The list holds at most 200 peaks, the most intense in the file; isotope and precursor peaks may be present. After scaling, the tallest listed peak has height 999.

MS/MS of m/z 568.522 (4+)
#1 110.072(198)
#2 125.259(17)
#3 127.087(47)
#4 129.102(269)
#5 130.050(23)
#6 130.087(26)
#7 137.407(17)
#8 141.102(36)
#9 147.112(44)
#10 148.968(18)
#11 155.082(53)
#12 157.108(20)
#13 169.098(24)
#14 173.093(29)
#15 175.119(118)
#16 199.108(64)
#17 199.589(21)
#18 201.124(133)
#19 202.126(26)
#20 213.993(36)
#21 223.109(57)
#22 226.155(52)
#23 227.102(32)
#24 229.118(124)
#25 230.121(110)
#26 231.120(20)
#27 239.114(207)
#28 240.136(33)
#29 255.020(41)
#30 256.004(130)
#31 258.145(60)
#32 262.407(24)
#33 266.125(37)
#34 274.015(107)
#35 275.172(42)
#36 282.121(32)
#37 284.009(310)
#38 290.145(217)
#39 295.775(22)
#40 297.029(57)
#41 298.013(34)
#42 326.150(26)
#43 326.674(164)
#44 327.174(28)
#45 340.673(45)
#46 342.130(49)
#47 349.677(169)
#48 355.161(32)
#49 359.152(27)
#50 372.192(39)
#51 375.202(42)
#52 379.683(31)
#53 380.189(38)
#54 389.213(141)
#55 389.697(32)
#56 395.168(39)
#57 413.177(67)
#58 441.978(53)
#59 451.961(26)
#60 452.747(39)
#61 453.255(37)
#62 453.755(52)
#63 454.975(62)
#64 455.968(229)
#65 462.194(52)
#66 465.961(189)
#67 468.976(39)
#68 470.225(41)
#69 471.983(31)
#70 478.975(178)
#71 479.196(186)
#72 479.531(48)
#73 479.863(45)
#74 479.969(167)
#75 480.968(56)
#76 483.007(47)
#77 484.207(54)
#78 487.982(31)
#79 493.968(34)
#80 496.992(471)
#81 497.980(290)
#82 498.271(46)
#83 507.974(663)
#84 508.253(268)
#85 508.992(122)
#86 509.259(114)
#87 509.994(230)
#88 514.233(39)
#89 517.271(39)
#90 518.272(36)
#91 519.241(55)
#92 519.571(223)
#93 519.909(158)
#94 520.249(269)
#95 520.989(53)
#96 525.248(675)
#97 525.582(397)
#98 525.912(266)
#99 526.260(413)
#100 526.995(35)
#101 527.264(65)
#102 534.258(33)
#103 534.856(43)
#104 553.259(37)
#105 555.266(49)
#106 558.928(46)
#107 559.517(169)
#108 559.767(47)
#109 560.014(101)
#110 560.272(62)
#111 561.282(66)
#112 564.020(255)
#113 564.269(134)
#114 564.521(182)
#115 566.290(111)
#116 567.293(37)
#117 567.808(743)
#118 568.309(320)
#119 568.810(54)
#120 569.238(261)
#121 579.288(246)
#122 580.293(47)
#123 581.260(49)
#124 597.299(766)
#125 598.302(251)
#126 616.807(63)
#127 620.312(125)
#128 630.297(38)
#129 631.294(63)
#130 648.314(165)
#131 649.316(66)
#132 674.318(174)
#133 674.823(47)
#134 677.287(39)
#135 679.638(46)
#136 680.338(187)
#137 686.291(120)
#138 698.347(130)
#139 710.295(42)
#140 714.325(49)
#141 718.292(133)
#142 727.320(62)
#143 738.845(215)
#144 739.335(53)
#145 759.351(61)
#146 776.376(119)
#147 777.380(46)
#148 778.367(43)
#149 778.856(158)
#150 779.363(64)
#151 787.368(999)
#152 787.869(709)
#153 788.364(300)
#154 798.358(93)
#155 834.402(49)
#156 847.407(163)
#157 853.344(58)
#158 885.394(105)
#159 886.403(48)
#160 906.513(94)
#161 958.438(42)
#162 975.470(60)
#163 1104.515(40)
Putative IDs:
  HTSSLATPEDKEQAQQMNQK	0.99
Modified residues: none | Theoretical neutral mass: 2270.0597 Da | Organism: Homo sapiens | Observed mass: 2270.059 Da | Order not fixed by the main ion series: none
Assigned peaks: 110.072 -> immonium H, 129.102 -> y(1)-H2O, 130.087 -> y(1)-NH3, 147.112 -> y(1), 155.082 -> internal-AT-H2O, 173.093 -> internal-AT, 199.108 -> internal-TP, 201.124 -> internal-SL, 202.126 -> internal-SL+i, 227.102 -> internal-PE, 239.114 -> b(2), 258.145 -> y(2)-NH3, 275.172 -> y(2), 290.145 -> b(6)-H2O(2+), 326.150 -> b(3), 340.673 -> b(7)-H2O(2+), 342.130 -> internal-PED, 349.677 -> b(7)(2+), 372.192 -> y(3)-NH3, 389.213 -> y(3), 395.168 -> b(4)-H2O, 413.177 -> b(4), 470.225 -> internal-PEDK, 498.271 -> a(5), 508.253 -> b(5)-H2O, 508.992 -> y(18)(4+), 509.259 -> b(5)-H2O+i, 520.249 -> y(4), 525.248 -> y(13)(3+), 525.582 -> y(13)(3+)+i, 525.912 -> y(13)(3+)+2i, 526.260 -> b(5), 527.264 -> b(5)+i, 534.258 -> y(19)(4+), 558.928 -> y(14)(3+), 564.020 -> prec-H2O(4+), 564.269 -> prec-NH3(4+), 564.521 -> prec-NH3(4+)+i, 579.288 -> b(6)-H2O, 580.293 -> b(6)-H2O+i, 597.299 -> b(6), 598.302 -> b(6)+i, 616.807 -> y(10)(2+), 620.312 -> y(16)(3+), 631.294 -> y(5)-NH3, 648.314 -> y(5), 649.316 -> y(5)+i, 674.318 -> y(11)(2+), 674.823 -> y(11)(2+)+i, 680.338 -> b(7)-H2O, 698.347 -> b(7), 738.845 -> y(12)(2+), 759.351 -> y(6)-NH3, 776.376 -> y(6), 777.380 -> y(6)+i, 778.367 -> y(13)-H2O(2+), 778.856 -> y(13)-NH3(2+), 779.363 -> y(13)-NH3(2+)+i, 787.368 -> y(13)(2+), 787.869 -> y(13)(2+)+i, 788.364 -> y(13)(2+)+2i, 847.407 -> y(7), 958.438 -> y(8)-NH3, 975.470 -> y(8), 1104.515 -> y(9)

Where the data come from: Derived from Homo sapiens. Fragmentation by HCD.